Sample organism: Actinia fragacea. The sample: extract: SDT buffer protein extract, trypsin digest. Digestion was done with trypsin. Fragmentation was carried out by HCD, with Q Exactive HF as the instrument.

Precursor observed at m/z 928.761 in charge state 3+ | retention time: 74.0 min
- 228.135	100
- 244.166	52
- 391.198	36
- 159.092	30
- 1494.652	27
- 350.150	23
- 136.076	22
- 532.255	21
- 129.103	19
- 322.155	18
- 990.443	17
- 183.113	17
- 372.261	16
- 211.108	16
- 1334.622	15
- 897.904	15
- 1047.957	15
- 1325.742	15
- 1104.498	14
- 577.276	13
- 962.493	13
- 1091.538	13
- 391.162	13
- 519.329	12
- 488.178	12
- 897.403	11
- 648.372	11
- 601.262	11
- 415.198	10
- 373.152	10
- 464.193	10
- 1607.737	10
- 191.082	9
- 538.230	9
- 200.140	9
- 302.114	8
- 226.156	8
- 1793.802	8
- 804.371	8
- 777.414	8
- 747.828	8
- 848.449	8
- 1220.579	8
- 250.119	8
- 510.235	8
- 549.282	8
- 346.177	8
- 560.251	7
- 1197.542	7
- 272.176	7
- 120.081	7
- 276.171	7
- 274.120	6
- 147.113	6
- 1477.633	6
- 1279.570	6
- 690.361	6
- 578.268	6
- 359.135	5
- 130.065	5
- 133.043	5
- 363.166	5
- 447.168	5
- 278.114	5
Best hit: LNYWLDWGEIC[Carbamidomethyl]NEENAEEFKPK
Confidence: high
Mods: carbamidomethylation on C11
Elemental formula: C126H178N30O40S
Calculated monoisotopic mass: 2783.2537 Da
Share of listed intensity explained: 83%
Bond coverage: 19 of 21
Observed mass: 2783.261 Da
Residues the ladder does not order: L1-N2, G8-E9
Labelled peaks: immonium F at 120.081; y1-H2O at 129.103; immonium C(cam) at 133.043; immonium Y at 136.076; y1 at 147.113; immonium W at 159.092; a2 at 200.140; b2-NH3 at 211.108; y2-H2O at 226.156; b2 at 228.135; y2 at 244.166; internal-NY-CO at 250.119; internal-IC[Carbamidomethyl] at 274.120; internal-FK at 276.171; internal-NY at 278.114; internal-DW at 302.114; internal-YW-CO at 322.155; internal-YW at 350.150; internal-DWG at 359.135; y3 at 372.261; internal-WGE at 373.152; b3 at 391.198; internal-WLD at 415.198; internal-NYW at 464.193; internal-DWGE at 488.178; y4 at 519.329; a4 at 549.282; b4-NH3 at 560.251; b4 at 577.276; y5 at 648.372; b5 at 690.361; y12++ at 747.828; y6 at 777.414; y13++ at 804.371; y7 at 848.449; y15++ at 897.403; y15++ M+1 at 897.904; y8 at 962.493; y16++ at 990.443; y17++ at 1047.957; y9 at 1091.538; y18++ at 1104.498; y19++ at 1197.542; y10 at 1220.579; y11 at 1334.622; y12-NH3 at 1477.633; y12 at 1494.652; y13 at 1607.737; y15 at 1793.802